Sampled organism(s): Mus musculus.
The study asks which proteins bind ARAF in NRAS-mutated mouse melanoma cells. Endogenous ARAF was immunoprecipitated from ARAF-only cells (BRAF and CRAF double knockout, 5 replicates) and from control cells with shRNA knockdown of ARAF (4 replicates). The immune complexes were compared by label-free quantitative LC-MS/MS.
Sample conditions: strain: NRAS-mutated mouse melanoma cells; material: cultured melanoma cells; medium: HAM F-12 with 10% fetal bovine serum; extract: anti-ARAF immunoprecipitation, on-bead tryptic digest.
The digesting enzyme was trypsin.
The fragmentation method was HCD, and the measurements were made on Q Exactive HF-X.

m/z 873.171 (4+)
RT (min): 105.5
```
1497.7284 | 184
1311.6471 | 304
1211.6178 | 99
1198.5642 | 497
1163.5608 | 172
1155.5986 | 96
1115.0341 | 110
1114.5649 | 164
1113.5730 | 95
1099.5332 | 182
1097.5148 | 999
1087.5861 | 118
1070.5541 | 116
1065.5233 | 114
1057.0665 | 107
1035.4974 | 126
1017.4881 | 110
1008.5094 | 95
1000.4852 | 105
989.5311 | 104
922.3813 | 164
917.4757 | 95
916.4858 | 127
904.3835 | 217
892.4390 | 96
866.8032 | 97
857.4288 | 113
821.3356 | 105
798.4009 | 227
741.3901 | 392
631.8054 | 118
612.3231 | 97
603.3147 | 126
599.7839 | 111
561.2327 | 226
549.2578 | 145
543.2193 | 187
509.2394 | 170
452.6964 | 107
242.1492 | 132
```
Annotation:
612.32  y5
798.40  y6
1097.51  y9
549.26  y9++
1198.56  y10
599.78  y10++
1311.65  y11
1497.73  y12
892.44  y15++
561.23  b6
821.34  b8
1035.50  b10
1163.56  b11
543.22  b6-H2O
904.38  b9-H2O
1017.49  b10-H2O
242.15  internal LQ
603.31  internal PYTLQ
Proposed peptide: TM[Oxidation]GPSAPYTLQVVDMVASQWLTPSDWHQTAR [highly likely]
Monoisotopic mass: 3488.6493 Da
Share of listed intensity explained: 58%
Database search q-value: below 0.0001
Taxon: Mus musculus